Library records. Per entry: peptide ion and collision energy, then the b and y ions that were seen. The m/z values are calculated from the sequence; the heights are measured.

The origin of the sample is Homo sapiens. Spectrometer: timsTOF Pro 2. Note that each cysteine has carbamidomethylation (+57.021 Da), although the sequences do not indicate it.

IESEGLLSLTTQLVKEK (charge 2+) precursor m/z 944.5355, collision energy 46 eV
243.13 ... 52 = b2
276.16 ... 67 = y2
330.17 ... 58 = b3
404.25 ... 41 = y3
459.21 ... 52 = b4
503.32 ... 61 = y4
516.23 ... 74 = b5
616.40 ... 39 = y5
629.31 ... 100 = b6
742.40 ... 96 = b7
744.46 ... 47 = y6
829.43 ... 42 = b8
845.51 ... 59 = y7
942.51 ... 26 = b9
946.56 ... 78 = y8
1043.56 ... 40 = b10
1059.64 ... 33 = y9
1146.67 ... 87 = y10
1259.76 ... 86 = y11
1272.67 ... 33 = b12
1372.84 ... 12 = y12
1429.86 ... 33 = y13
1484.82 ... 43 = b14
1558.91 ... 37 = y14
1612.92 ... 24 = b15
1645.94 ... 5 = y15

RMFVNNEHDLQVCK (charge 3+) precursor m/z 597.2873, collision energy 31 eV
288.15 ... 54 = b2
307.14 ... 100 = y2
406.21 ... 34 = y3
435.22 ... 31 = b3
450.22 ... 36 = y7^2
514.74 ... 61 = b8^2
514.75 ... 28 = y8^2
534.27 ... 56 = y4
534.29 ... 20 = b4
572.25 ... 63 = b9^2
628.79 ... 43 = y10^2
628.80 ... 39 = b10^2
647.35 ... 23 = y5
648.33 ... 28 = b5
692.82 ... 54 = b11^2
742.36 ... 53 = b12^2
762.37 ... 10 = b6
762.38 ... 35 = y6
817.38 ... 62 = y13^2
822.37 ... 40 = b13^2
891.41 ... 11 = b7
899.44 ... 24 = y7
1028.47 ... 30 = b8
1028.48 ... 18 = y8
1142.53 ... 29 = y9
1143.50 ... 47 = b9
1256.58 ... 21 = b10

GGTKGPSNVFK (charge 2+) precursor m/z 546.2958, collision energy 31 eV
294.18 ... 69 = y2
344.19 ... 77 = b4
401.21 ... 100 = b5
507.29 ... 71 = y4
585.30 ... 65 = b7
594.32 ... 72 = y5
691.38 ... 45 = y6
699.34 ... 75 = b8
748.40 ... 37 = y7
798.41 ... 59 = b9
876.49 ... 90 = y8
945.48 ... 28 = b10

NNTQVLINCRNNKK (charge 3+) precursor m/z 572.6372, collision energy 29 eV
229.09 ... 38 = b2
275.21 ... 27 = y2
330.14 ... 26 = b3
330.20 ... 6 = y5^2
458.20 ... 29 = b4
467.24 ... 27 = y7^2
523.78 ... 25 = y8^2
557.27 ... 29 = b5
580.32 ... 39 = y9^2
629.86 ... 89 = y10^2
693.89 ... 27 = y11^2
744.41 ... 100 = y12^2
785.40 ... 31 = b13^2
801.43 ... 21 = y13^2
819.43 ... 14 = y6
933.47 ... 16 = y7
1046.55 ... 14 = y8
1159.64 ... 19 = y9
1258.70 ... 12 = y10

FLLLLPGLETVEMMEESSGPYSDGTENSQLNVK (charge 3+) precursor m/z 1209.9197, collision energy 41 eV
360.22 ... 68 = y3
374.24 ... 59 = b3
473.31 ... 41 = y4
487.33 ... 93 = b4
600.41 ... 83 = b5
601.37 ... 41 = y5
688.40 ... 38 = y6
697.46 ... 20 = b6
754.49 ... 16 = b7
776.37 ... 52 = y14^2
802.44 ... 26 = y7
804.88 ... 100 = y15^2
848.39 ... 65 = y16^2
867.57 ... 32 = b8
891.91 ... 46 = y17^2
931.48 ... 19 = y8
956.43 ... 33 = y18^2
996.61 ... 22 = b9
1020.95 ... 5 = y19^2
1032.53 ... 27 = y9
1086.47 ... 50 = y20^2
1089.55 ... 65 = y10
1204.58 ... 75 = y11
1216.52 ... 26 = y22^2
1291.61 ... 31 = y12
1325.77 ... 32 = b12
1381.09 ... 39 = y25^2
1514.67 ... 46 = y28^2
1551.73 ... 11 = y14
1587.85 ... 28 = b14
1608.75 ... 5 = y15

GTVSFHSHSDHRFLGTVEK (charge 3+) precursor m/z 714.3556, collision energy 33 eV
258.14 ... 71 = b3
345.18 ... 53 = b4
475.28 ... 32 = y8^2
543.81 ... 100 = y9^2
601.32 ... 39 = y10^2
629.30 ... 65 = b6
644.84 ... 35 = y11^2
825.41 ... 38 = y14^2
949.55 ... 37 = y8
992.00 ... 49 = y17^2
1055.45 ... 32 = b10

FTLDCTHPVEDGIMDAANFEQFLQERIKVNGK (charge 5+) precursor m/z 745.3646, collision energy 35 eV
249.12 ... 36 = b2
318.18 ... 42 = y3
417.25 ... 24 = y4
477.23 ... 30 = b4
536.32 ... 38 = y9^2
545.34 ... 4 = y5
592.86 ... 100 = y10^2
637.27 ... 34 = b5
658.28 ... 44 = b11^2
666.39 ... 48 = y11^2
686.80 ... 46 = b12^2
730.42 ... 85 = y12^2
743.34 ... 53 = b13^2
794.94 ... 50 = y13^2
814.53 ... 24 = y7
866.37 ... 54 = b15^2
868.48 ... 45 = y14^2
875.37 ... 15 = b7
901.89 ... 31 = b16^2
925.50 ... 55 = y15^2
961.02 ... 46 = y16^2
996.54 ... 28 = y17^2
1054.05 ... 55 = y18^2
1071.63 ... 27 = y9
1119.57 ... 30 = y19^2
1176.11 ... 26 = y20^2
1184.71 ... 5 = y10
1200.54 ... 19 = b10
1315.56 ... 19 = b11
1372.58 ... 36 = b12
1485.67 ... 4 = b13

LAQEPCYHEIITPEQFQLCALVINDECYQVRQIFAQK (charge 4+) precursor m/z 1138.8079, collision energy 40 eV
442.23 ... 69 = b4
621.28 ... 60 = b10^2
728.35 ... 86 = b12^2
899.93 ... 74 = y14^2
905.43 ... 34 = b15^2
956.47 ... 30 = y15^2
978.96 ... 71 = b16^2
1006.01 ... 60 = y16^2
1042.99 ... 82 = b17^2
1062.55 ... 99 = y17^2
1098.07 ... 62 = y18^2
1099.53 ... 59 = b18^2
1178.08 ... 38 = y19^2
1179.55 ... 100 = b19^2
1234.62 ... 18 = y20^2
1298.65 ... 52 = y21^2
1354.65 ... 52 = b11
1377.69 ... 79 = b23^2
1455.69 ... 52 = b12
1549.27 ... 38 = y25^2

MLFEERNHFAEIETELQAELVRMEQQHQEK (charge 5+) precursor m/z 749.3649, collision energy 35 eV
245.13 ... 32 = b2
392.20 ... 38 = b3
529.25 ... 25 = b8^2
541.27 ... 26 = y4
602.78 ... 19 = b9^2
607.29 ... 28 = y9^2
638.30 ... 35 = b10^2
650.29 ... 27 = b5
656.82 ... 46 = y10^2
669.33 ... 16 = y5
702.82 ... 43 = b11^2
713.37 ... 50 = y11^2
759.36 ... 25 = b12^2
777.89 ... 67 = y12^2
797.39 ... 17 = y6
806.39 ... 19 = b6
813.41 ... 100 = y13^2
823.89 ... 72 = b13^2
874.41 ... 35 = b14^2
877.44 ... 32 = y14^2
920.43 ... 24 = b7
933.98 ... 32 = y15^2
938.93 ... 57 = b15^2
995.47 ... 41 = b16^2
998.50 ... 50 = y16^2
1049.02 ... 35 = y17^2
1057.47 ... 18 = y8
1057.49 ... 27 = b8
1059.50 ... 27 = b17^2
1159.54 ... 41 = b19^2
1213.57 ... 29 = y9
1265.62 ... 13 = b21^2
1625.81 ... 19 = y13

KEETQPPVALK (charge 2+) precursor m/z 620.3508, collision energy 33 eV
258.14 ... 7 = b2
260.20 ... 5 = y2
331.23 ... 22 = y3
387.19 ... 14 = b3
430.30 ... 6 = y4
488.24 ... 6 = b4
527.36 ... 16 = y5
616.29 ... 22 = b5
624.41 ... 100 = y6
713.35 ... 7 = b6
752.47 ... 4 = y7
810.40 ... 4 = b7
853.51 ... 6 = y8
909.47 ... 11 = b8
980.50 ... 24 = b9
982.56 ... 24 = y9
1093.59 ... 11 = b10
1111.60 ... 14 = y10

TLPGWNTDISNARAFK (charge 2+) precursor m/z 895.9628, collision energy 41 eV
215.14 ... 100 = b2
294.18 ... 50 = y2
365.22 ... 77 = y3
521.32 ... 94 = y4
555.29 ... 21 = b5
592.36 ... 8 = y5
669.34 ... 43 = b6
770.38 ... 42 = b7
793.43 ... 84 = y7
906.52 ... 62 = y8
1021.54 ... 45 = y9
1085.53 ... 43 = b10
1122.59 ... 59 = y10
1236.63 ... 57 = y11
1479.73 ... 27 = y13

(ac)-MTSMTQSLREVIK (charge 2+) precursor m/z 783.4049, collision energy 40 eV
260.20 ... 87 = y2
275.11 ... 40 = b2
359.27 ... 85 = y3
362.14 ... 55 = b3
488.31 ... 100 = y4
493.18 ... 65 = b4
594.23 ... 47 = b5
644.41 ... 57 = y5
722.28 ... 57 = b6
757.49 ... 70 = y6
809.32 ... 67 = b7
844.53 ... 85 = y7
972.58 ... 72 = y8
1073.63 ... 77 = y9
1078.50 ... 53 = b9
1204.67 ... 47 = y10
1207.54 ... 49 = b10
1291.70 ... 32 = y11
1306.61 ... 29 = b11
1392.75 ... 17 = y12
1419.70 ... 41 = b12

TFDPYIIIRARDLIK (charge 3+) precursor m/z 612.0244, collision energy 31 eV
249.12 ... 21 = b2
364.15 ... 23 = b3
373.28 ... 11 = y3
461.20 ... 8 = b4
549.36 ... 2 = y9^2
687.43 ... 16 = y11^2
731.40 ... 20 = b12^2
735.96 ... 100 = y12^2
793.47 ... 82 = y13^2
844.48 ... 16 = b14^2
850.43 ... 21 = b7
867.01 ... 18 = y14^2
871.55 ... 9 = y7
963.52 ... 9 = b8
1190.66 ... 12 = b10

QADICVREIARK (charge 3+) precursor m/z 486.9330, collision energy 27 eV
374.25 ... 22 = y3
386.74 ... 44 = y6^2
428.21 ... 20 = b4
436.28 ... 48 = y7^2
487.34 ... 41 = y4
516.29 ... 100 = y8^2
572.83 ... 78 = y9^2
578.79 ... 33 = b10^2
588.24 ... 34 = b5
616.38 ... 14 = y5
630.35 ... 37 = y10^2
656.84 ... 28 = b11^2
665.87 ... 45 = y11^2
1031.58 ... 4 = y8